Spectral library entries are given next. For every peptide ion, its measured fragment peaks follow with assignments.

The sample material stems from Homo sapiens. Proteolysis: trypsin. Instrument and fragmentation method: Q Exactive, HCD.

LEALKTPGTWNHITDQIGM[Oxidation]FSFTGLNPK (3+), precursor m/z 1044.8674
110.072;26 "Imm-H", 120.081;4 "Imm-F",
129.102;46 "y1-H2O", 147.113;8 "y1",
215.139;15 "a2", 226.155;8 "y2-H2O",
242.186;13 "internal LK", 243.134;45 "b2",
244.166;44 "y2", 313.223;5 "internal ALK",
314.171;100 "b3", 341.182;10 "y3-NH3",
358.208;22 "y3", 399.260;20 "a4",
414.271;6 "internal ALKT", 427.255;23 "b4",
472.241;5, 528.314;14 "y5",
555.350;11 "b5", 594.361;5,
620.376;9, 629.361;13 "y6",
638.386;7 "b6-H2O", 656.397;56 "b6",
660.856;14, 674.853;23 "b12 2+",
693.310;7 "internal PGTWNH", 717.398;5,
731.395;8 "b13 2+", 776.430;9 "y7",
806.394;8, 839.435;10 "b15 2+",
863.463;16 "y8", 903.461;14 "b16 2+",
907.441;7, 960.005;7 "b17 2+",
1010.531;15 "y9", 1022.468;9,
1023.527;5 "precursor-CH4SO 3+", 1023.866;11 "precursor-CH4SO 3+ isotope",
1039.195;8 "precursor-NH3 3+", 1123.515;4,
1150.595;20 "y11-CH4SO", 1198.592;13,
1207.100;16 "y22-CH4SO 2+", 1211.642;12 "b11",
1214.587;27 "y11", 1230.592;9 "y22-NH3 2+",
1239.100;30 "y22 2+", 1257.625;7 "y23-CH4SO 2+",
1263.622;7, 1280.621;5 "y23-H2O 2+",
1289.624;15 "y23 2+", 1321.671;5 "y24-CH4SO 2+",
1327.675;7 "y12", 1353.671;6 "y24 2+",
1364.665;4, 1391.734;5 "y13-CH4SO",
1445.718;5, 1455.730;6 "y13",
1570.760;5 "y14", 1607.807;10 "y15-CH4SO",
1655.808;5, 1671.805;15 "y15"
Assignment confidence: 99%

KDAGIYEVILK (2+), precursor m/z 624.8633
101.071;8, 101.108;8 "a1",
110.071;26, 120.081;27,
129.102;100 "y1-H2O", 130.086;28 "y1-NH3",
136.076;20 "Imm-Y", 147.113;51 "y1",
155.081;5, 175.119;9,
193.097;5, 209.092;5,
219.113;9, 226.118;11 "b2-H2O",
227.103;7 "b2-NH3", 235.119;7,
237.123;35, 244.129;11 "b2",
260.197;35 "y2", 265.118;12 "internal YE-CO",
267.115;9, 278.124;5,
293.113;6 "internal YE", 303.880;7,
306.120;21, 357.177;3 "internal DAGI",
373.281;11 "y3", 391.209;11,
392.181;10 "internal YEV", 418.228;7,
419.203;8, 457.277;5 "a5",
472.347;10 "y4", 474.175;5,
485.272;8 "b5", 505.265;6 "internal IYEV",
589.327;5, 601.392;3 "y5",
608.247;9, 610.276;5,
616.352;9 "precursor-NH3 2+", 633.323;8,
649.281;8, 666.786;6,
682.352;9, 721.826;7,
730.833;11, 748.349;10,
764.454;22 "y6", 777.376;21 "b7",
813.834;3, 829.419;23,
848.449;6 "a8", 859.419;5 "b8-NH3",
876.445;38 "b8", 877.539;5 "y7",
884.409;8, 934.559;18 "y8",
942.498;6, 955.450;19,
989.530;26 "b9", 1005.597;21 "y9",
1102.608;6 "b10", 1120.623;35 "y10"
Assignment confidence: 99%

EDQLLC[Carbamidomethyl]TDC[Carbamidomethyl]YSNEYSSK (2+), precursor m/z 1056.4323
101.071;32 "Imm-Q", 129.066;5,
129.102;5 "y1-H2O", 133.043;4 "Imm-C(cam)",
147.076;4, 147.113;7 "y1",
168.170;4, 197.128;4,
214.155;5 "internal QL-CO", 227.066;14 "b2-H2O",
227.175;5 "internal LL", 234.145;13 "y2",
242.150;6 "internal QL", 243.134;6,
244.093;22 "internal DQ", 245.077;5 "b2",
262.103;5, 274.122;4 "internal LC[Carbamidomethyl]",
321.177;30 "y3", 327.129;7,
337.114;6, 338.098;4,
338.206;4, 345.139;5 "a3",
355.124;91 "b3-H2O", 355.234;5 "internal QLL",
357.177;13 "internal DQL", 373.135;95 "b3",
377.112;4 "internal C[Carbamidomethyl]TD", 385.171;5,
423.186;9, 440.214;16,
441.195;8, 458.224;15 "a4",
468.208;34 "b4-H2O", 470.260;5 "internal DQLL",
484.240;28 "y4", 486.219;53 "b4",
554.280;7, 571.308;9 "a5",
581.292;14 "b5-H2O", 582.281;4 "b5-NH3",
599.302;18 "b5", 613.281;12 "y5",
646.250;4, 719.926;5,
727.324;19 "y6", 759.335;4 "b6",
814.356;38 "y7", 977.419;20 "y8",
1013.296;4, 1030.318;5,
1137.449;30 "y9", 1252.477;35 "y10",
1335.515;4 "y11-H2O", 1336.513;5 "y11-H2O isotope",
1353.525;53 "y11", 1404.540;4,
1495.545;7 "y12-H2O", 1496.535;17 "y12-NH3",
1513.555;100 "y12", 1609.622;5 "y13-NH3",
1626.639;43 "y13", 1739.723;8 "y14"
Assignment confidence: 99%

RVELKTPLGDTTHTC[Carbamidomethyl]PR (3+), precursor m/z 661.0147
110.071;25 "Imm-H", 129.102;20,
175.119;13 "y1", 183.149;31 "internal PL-CO",
211.144;11 "internal PL", 217.097;10,
255.145;7 "y2-NH3", 272.172;14 "y2",
285.135;7, 300.119;7,
326.653;10 "y5-H2O 2+", 333.208;22,
335.658;30 "y5 2+", 355.221;9 "b6-H2O 2+",
364.226;17 "b6 2+", 383.192;13 "internal PLGD",
385.219;17 "b3", 386.182;9 "y6 2+",
403.747;10 "b7-H2O 2+", 412.753;10 "b7 2+",
432.202;19 "y3", 436.705;19 "y7 2+",
455.297;21, 460.289;13 "b8-H2O 2+",
469.296;13 "b8 2+", 498.303;18 "b4",
515.329;16, 522.729;17 "y9 2+",
533.249;62 "y4", 555.320;17 "b10 2+",
579.272;7 "y10 2+", 596.836;8 "b11-H2O 2+",
605.841;8 "b11 2+", 612.345;11,
618.792;12 "y11-H2O 2+", 626.398;52 "b5",
627.797;73 "y11 2+", 646.338;19,
649.007;13, 651.827;9,
655.010;73 "precursor-H2O 3+", 665.407;9,
670.308;64 "y5", 678.321;10 "y12 2+",
683.411;9, 691.425;8,
699.449;15 "a6", 709.435;29 "b6-H2O",
710.899;9, 724.895;18 "b13 2+",
727.445;40 "b6", 771.355;41 "y6",
872.403;52 "y7", 890.429;12,
937.579;7 "b8", 987.428;26 "y8",
1026.436;7 "y9-H2O", 1035.510;10,
1036.513;17, 1044.451;100 "y9",
1109.629;24 "b10", 1157.536;24 "y10",
1183.574;11, 1254.588;34 "y11"
Assignment confidence: 99%